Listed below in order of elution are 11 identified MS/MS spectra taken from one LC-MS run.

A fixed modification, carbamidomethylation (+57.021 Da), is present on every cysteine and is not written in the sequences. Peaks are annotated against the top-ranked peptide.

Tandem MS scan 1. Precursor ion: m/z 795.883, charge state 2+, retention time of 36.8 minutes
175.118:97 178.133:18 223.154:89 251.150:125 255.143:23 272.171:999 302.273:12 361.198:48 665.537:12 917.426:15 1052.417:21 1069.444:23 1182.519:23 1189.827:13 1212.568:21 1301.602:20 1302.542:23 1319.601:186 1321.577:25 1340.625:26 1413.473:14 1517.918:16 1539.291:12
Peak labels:
175.118 y1 +R
272.171 y2 +P
1212.568 y11
1340.625 y12 +Q
251.150 b2 +HL
917.426 b8
1319.601 b12
255.143 y2-NH3
361.198 b3-H2O
1301.602 b12-H2O
223.154 a2
Possible sequences:
- HLQTGENHTSVDPR (confidence 0.90)
Calculated monoisotopic mass: 1589.7546 Da

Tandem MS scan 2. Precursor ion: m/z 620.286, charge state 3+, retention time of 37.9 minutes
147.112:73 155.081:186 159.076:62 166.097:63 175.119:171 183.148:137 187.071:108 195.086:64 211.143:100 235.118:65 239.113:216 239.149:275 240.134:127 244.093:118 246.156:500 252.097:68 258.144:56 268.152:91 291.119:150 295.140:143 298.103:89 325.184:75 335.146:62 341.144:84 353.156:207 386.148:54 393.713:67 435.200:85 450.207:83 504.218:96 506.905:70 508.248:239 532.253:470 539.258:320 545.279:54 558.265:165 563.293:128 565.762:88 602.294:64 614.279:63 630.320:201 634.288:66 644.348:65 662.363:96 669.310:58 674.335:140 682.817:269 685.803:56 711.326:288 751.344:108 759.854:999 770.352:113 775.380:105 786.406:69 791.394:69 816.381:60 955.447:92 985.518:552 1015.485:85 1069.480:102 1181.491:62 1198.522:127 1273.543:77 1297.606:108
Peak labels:
175.119 y1 +R
246.156 y2 +A
630.320 y6
393.713 y7²⁺ +R
1015.485 y10 +GGD
508.248 y10²⁺
565.762 y11²⁺ +D
634.288 y12²⁺ +H
682.817 y13²⁺ +P
711.326 y14²⁺ +G
759.854 y15²⁺ +P
539.258 y16³⁺ +P
558.265 y17³⁺ +G
187.071 b2 +AD
244.093 b3 +G
341.144 b4 +P
751.344 y15-NH3²⁺
159.076 a2
614.279 prec-H2O³⁺
504.218 internal PGPHD
Possible sequences:
- ADGPPGPHDGGDRPSAEAR (confidence 0.99)
Calculated monoisotopic mass: 1857.8354 Da

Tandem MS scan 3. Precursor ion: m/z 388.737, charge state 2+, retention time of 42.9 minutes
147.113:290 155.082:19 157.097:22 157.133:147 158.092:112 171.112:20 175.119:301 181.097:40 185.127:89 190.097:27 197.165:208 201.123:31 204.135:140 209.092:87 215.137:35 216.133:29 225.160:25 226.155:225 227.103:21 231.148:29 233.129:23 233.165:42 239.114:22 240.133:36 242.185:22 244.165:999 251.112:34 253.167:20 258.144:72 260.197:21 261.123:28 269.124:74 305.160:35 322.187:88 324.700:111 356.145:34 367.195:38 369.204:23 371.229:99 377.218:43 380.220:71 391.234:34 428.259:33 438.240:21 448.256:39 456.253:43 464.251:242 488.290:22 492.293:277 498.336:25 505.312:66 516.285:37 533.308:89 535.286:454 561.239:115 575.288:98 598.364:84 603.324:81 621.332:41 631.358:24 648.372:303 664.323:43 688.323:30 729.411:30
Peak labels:
147.113 y1 +K
244.165 y2 +P
535.286 y5 +FSG
648.372 y6 +I
242.185 b2 +KI
533.308 b5 +FSG
226.155 y2-H2O
225.160 b2-NH3
516.285 b5-NH3
505.312 a5
380.220 prec-NH3²⁺
Possible sequences:
- KIFSGPK (confidence 0.85)
Calculated monoisotopic mass: 775.4592 Da

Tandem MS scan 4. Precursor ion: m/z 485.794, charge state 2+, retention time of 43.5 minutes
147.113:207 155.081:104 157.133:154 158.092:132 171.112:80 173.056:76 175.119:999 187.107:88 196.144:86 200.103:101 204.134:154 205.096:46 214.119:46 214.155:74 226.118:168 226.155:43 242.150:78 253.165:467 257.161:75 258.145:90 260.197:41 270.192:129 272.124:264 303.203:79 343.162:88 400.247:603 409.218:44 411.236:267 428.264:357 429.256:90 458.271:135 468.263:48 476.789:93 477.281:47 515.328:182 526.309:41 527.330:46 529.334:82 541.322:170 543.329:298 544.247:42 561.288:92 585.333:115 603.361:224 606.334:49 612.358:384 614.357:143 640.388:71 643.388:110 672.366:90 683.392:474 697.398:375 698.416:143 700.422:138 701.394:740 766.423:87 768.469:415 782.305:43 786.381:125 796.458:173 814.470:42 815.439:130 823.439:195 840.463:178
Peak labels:
175.119 y1 +R
428.264 y4 +PGV
527.330 y5 +V
614.357 y6 +S
701.394 y7 +S
429.256 y8²⁺ +R
270.192 b2 +LR
543.329 b5 +SSV
640.388 b6 +P
697.398 b7 +G
796.458 b8 +V
158.092 y1-NH3
257.161 y2-NH3
411.236 y4-NH3
683.392 y7-H2O
840.463 y8-NH3
253.165 b2-NH3
214.119 b4-NH3²⁺
526.309 b5-NH3
515.328 a5
768.469 a8
476.789 prec-H2O²⁺
477.281 prec-NH3²⁺
155.081 internal PG
187.107 internal SV
Possible sequences:
- LRSSVPGVR (confidence 0.99)
Calculated monoisotopic mass: 969.5720 Da

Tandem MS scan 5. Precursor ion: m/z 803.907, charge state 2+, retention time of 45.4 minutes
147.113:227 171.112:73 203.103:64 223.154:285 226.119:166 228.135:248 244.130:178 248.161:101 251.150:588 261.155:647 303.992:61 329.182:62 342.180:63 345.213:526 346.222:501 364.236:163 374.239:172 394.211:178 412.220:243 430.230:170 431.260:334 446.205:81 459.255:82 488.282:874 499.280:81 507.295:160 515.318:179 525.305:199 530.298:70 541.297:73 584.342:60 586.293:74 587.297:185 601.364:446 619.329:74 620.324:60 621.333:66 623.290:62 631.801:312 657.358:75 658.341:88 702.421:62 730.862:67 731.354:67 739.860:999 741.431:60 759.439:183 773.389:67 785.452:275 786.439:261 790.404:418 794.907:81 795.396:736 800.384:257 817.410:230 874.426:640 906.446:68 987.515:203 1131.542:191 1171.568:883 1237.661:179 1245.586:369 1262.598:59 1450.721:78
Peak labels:
147.113 y1 +K
248.161 y2 +T
345.213 y3 +P
459.255 y4 +N
530.298 y5 +A
790.404 y7 +PY
1450.721 y13
541.297 b5
817.410 b7 +FE
1262.598 b11
631.801 b11²⁺
730.862 b13²⁺ +PT
773.389 y7-NH3
800.384 b7-NH3
1131.542 b10-NH3
1245.586 b11-NH3
623.290 b11-NH3²⁺
794.907 prec-H2O²⁺
795.396 prec-NH3²⁺
446.205 internal PYAN
Possible sequences:
- RGGNRFEPYANPTK (confidence 0.99)
Calculated monoisotopic mass: 1605.8012 Da

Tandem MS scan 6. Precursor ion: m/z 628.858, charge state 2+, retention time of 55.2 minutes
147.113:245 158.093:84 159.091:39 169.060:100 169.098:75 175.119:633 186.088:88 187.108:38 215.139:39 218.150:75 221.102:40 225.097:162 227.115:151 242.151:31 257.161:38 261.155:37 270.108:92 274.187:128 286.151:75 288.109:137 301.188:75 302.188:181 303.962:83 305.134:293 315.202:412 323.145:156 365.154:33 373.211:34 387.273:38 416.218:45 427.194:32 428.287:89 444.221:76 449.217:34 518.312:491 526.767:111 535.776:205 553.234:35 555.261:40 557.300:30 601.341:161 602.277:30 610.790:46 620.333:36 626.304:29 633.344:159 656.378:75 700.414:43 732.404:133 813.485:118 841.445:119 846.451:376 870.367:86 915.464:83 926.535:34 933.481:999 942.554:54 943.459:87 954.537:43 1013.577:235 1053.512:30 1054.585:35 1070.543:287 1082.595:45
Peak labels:
175.119 y1 +R
601.341 y5
700.414 y6 +V
813.485 y7 +L
942.554 y8 +E
1013.577 y9 +A
444.221 b4
557.300 b5 +L
656.378 b6 +V
841.445 b8 +GQ
954.537 b9 +L
1082.595 b10 +Q
158.093 y1-NH3
286.151 y2-NH3
227.115 b2-NH3
427.194 b4-NH3
926.535 a9
620.333 prec-NH3²⁺
Possible sequences:
- SRAELVGQLQR (confidence 0.99)
Calculated monoisotopic mass: 1255.6997 Da

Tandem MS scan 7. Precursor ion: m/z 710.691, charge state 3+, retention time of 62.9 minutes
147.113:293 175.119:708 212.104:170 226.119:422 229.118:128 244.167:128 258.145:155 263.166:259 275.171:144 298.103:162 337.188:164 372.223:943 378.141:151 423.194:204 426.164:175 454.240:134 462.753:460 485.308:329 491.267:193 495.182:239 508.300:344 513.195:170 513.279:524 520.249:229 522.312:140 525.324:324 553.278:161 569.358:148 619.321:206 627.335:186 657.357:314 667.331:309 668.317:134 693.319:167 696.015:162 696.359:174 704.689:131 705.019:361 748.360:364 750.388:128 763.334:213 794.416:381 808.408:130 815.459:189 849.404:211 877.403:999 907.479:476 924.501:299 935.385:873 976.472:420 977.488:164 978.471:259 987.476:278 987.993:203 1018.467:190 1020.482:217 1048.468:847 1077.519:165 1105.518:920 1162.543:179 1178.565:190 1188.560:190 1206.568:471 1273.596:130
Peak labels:
175.119 y1 +R
525.324 y4 +PPR
263.166 y4²⁺
924.501 y8
462.753 y8²⁺
513.279 y9²⁺ +T
627.335 y11²⁺ +VE
987.476 y17²⁺
520.249 b4
619.321 b5 +V
748.360 b6 +E
877.403 b7 +E
976.472 b8 +V
1105.518 b9 +E
1206.568 b10 +T
978.471 b17²⁺
508.300 y4-NH3
907.479 y8-NH3
454.240 y8-NH3²⁺
1188.560 b10-H2O
849.404 a7
1077.519 a9
1178.565 a10
704.689 prec-H2O³⁺
705.019 prec-NH3³⁺
212.104 internal PN
229.118 internal EV
Possible sequences:
- RSFEVEEVETPNSTPPRR (confidence 0.99)
Calculated monoisotopic mass: 2129.0501 Da

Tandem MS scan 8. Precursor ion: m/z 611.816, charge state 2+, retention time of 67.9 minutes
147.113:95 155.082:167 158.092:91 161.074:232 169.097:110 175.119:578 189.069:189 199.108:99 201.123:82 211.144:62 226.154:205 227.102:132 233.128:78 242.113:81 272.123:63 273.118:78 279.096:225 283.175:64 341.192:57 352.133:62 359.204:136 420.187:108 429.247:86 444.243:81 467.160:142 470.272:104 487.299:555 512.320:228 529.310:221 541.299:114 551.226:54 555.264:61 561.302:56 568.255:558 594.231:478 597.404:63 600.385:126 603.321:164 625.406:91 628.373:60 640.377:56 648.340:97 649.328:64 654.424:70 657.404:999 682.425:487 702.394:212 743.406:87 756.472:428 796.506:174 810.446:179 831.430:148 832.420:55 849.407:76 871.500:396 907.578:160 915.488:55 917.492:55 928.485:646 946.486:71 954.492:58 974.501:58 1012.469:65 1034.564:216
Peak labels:
147.113 y1 +K
487.299 y4 +PSR
600.385 y5 +L
657.404 y6 +G
756.472 y7 +V
871.500 y8 +D
1034.564 y9 +Y
189.069 b2 +GM
352.133 b3 +Y
467.160 b4 +D
470.272 y4-NH3
640.377 y6-NH3
161.074 a2
272.123 internal DVG
341.192 internal PSR
Possible sequences:
- GMYDVGLPSRK (confidence 0.99)
Calculated monoisotopic mass: 1221.6176 Da

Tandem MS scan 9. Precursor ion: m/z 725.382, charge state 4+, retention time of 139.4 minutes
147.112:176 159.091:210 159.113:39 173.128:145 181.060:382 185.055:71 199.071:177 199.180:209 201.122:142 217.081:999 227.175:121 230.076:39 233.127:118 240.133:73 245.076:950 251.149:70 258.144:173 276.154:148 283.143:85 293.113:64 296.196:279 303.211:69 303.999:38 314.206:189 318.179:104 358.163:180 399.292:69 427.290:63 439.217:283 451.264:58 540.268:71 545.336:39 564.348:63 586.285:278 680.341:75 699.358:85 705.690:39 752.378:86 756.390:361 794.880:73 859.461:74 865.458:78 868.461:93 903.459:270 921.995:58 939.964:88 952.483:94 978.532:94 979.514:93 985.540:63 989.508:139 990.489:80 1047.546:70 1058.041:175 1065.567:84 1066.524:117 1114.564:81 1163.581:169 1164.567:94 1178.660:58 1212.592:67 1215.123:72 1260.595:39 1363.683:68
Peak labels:
147.112 y1 +K
276.154 y2 +E
439.217 y3 +Y
586.285 y4 +F
699.358 y5 +L
756.390 y6 +G
903.459 y7 +F
1066.524 y8 +Y
1163.581 y9 +P
1363.683 y11 +IS
939.964 y15²⁺
989.508 y16²⁺ +V
1058.041 y17²⁺ +H
705.690 y17³⁺
1114.564 y18²⁺ +I
245.076 b2 +DE
358.163 b3 +I
868.461 b15²⁺
258.144 y2-H2O
540.268 b5-H2O
859.461 b15-H2O²⁺
217.081 a2
173.128 internal LS-CO
199.180 internal IL-CO
201.122 internal LS
227.175 internal IL
251.149 internal IH
293.113 internal YE
296.196 internal ILS-H2O
314.206 internal ILS
318.179 internal FGL
427.290 internal ILSL
451.264 internal SLIH
Possible sequences:
- DEILSLIHVFRPDISPYFGLFYEK (confidence 0.99)
Calculated monoisotopic mass: 2897.5004 Da

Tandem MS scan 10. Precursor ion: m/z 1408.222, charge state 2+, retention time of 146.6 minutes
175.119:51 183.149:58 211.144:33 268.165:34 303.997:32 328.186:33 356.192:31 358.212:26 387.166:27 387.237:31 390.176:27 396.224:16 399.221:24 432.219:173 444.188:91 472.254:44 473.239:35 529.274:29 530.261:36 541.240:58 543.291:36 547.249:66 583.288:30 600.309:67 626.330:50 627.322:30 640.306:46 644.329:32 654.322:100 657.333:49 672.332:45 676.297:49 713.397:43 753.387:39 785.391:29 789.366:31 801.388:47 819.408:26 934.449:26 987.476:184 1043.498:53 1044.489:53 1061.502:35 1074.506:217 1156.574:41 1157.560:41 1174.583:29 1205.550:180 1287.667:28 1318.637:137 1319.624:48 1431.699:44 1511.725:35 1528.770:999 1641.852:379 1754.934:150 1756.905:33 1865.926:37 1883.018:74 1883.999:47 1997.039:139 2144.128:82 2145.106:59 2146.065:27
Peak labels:
175.119 y1 +R
432.219 y3 +QE
547.249 y4 +D
676.297 y5 +E
789.366 y6 +L
987.476 y8 +PT
1074.506 y9 +S
1205.550 y10 +M
1318.637 y11 +L
1431.699 y12 +L
1528.770 y13 +P
1641.852 y14 +L
1754.934 y15 +I
1883.018 y16 +Q
1997.039 y17 +N
2144.128 y18 +F
672.332 b7
819.408 b8 +F
1061.502 b10 +NQ
1174.583 b11 +I
1287.667 b12 +L
1511.725 y13-NH3
387.166 b4-H2O
444.188 b5-H2O
541.240 b6-H2O
654.322 b7-H2O
801.388 b8-H2O
1043.498 b10-H2O
1044.489 b10-NH3
1156.574 b11-H2O
1157.560 b11-NH3
183.149 internal PL-CO
211.144 internal PL
268.165 internal GPL
356.192 internal NQI
358.212 internal PLF
390.176 internal FNQ
399.221 internal SPTL
472.254 internal PLFN
713.397 internal PLFNQI
Possible sequences:
- EFGAGPLFNQILPLLMSPTLEDQER (confidence 0.99)
Calculated monoisotopic mass: 2814.4262 Da

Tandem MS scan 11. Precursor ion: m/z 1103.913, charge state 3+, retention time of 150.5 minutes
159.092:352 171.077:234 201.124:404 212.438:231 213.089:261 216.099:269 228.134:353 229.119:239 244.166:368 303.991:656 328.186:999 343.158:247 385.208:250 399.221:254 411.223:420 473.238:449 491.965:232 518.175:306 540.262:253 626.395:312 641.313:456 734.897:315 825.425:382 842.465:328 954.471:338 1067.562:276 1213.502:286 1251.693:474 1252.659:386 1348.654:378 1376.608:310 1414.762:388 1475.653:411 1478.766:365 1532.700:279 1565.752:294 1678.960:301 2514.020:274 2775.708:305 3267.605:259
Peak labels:
411.223 y3 +YTK
540.262 y4 +E
641.313 y5 +T
825.425 y7 +AI
954.471 y8 +E
1067.562 y9 +I
1251.693 y11 +AL
1414.762 y12 +Y
626.395 b6
842.465 b8 +TD
1478.766 b14
1348.654 b13-NH3
Possible sequences:
- RAVSLVTDSTSTFLSQTTYALIEAITEYTK (confidence 0.90)
Calculated monoisotopic mass: 3308.7028 Da

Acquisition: The sample was obtained from Homo sapiens. Experimental condition: material: primary meningeal cells; extract: tryptic digest, total proteome. Proteolysis: trypsin. Which instrument? Q Exactive HF.